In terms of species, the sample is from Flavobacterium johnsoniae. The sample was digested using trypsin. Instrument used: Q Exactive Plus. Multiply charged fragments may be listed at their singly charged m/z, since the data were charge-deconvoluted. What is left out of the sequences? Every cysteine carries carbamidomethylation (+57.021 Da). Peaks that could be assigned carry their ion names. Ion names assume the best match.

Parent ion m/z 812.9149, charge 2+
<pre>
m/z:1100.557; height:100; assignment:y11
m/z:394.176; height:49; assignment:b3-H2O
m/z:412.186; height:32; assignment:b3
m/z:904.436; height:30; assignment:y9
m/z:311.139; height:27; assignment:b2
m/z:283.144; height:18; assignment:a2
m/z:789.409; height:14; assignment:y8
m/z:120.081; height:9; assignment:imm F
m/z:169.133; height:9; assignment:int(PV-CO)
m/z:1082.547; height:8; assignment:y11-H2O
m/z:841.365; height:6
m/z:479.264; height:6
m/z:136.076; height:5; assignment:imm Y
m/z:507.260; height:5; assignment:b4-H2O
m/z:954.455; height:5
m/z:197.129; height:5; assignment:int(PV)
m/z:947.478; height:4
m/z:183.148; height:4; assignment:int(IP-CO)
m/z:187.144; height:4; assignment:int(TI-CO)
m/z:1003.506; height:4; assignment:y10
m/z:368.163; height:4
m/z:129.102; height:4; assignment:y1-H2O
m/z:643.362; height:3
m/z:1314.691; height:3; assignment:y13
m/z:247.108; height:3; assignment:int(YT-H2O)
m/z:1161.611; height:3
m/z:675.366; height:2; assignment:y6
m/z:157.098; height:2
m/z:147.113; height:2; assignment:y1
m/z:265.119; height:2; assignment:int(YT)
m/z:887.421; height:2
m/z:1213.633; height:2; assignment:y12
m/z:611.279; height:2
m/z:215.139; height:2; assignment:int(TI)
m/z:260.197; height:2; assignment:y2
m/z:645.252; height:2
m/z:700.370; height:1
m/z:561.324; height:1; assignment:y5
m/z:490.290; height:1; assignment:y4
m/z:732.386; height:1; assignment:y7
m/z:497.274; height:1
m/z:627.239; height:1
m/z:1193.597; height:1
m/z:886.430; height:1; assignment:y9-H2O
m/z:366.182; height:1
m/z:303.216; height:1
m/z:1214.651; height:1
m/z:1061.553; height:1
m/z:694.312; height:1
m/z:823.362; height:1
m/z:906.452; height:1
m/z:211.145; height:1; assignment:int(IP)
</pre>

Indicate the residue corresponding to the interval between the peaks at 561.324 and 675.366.
The gap amounts to 114.042; the matching residue is asparagine (N) at residue mass 114.043.

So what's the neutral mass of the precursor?
Subtract 1.00728 from the m/z and multiply the result by 2: 1623.815 Da.

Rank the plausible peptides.
FYTIPVN(deam)GGNATEIK
ID confidence: 99%
Other contenders: n/a

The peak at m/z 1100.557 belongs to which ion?
That's y11 at m/z 1100.557, in other words the last 11 residues (PVNGGNATEIK), charge 1+.

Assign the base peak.
You are looking at y11 at m/z 1100.557, which corresponds to the last 11 residues (PVNGGNATEIK), charge 1+.

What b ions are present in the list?
b2 and b3.

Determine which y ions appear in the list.
y1, y2, y4, y5, y6, y7, y8, y9, y10, y11, y12 and y13.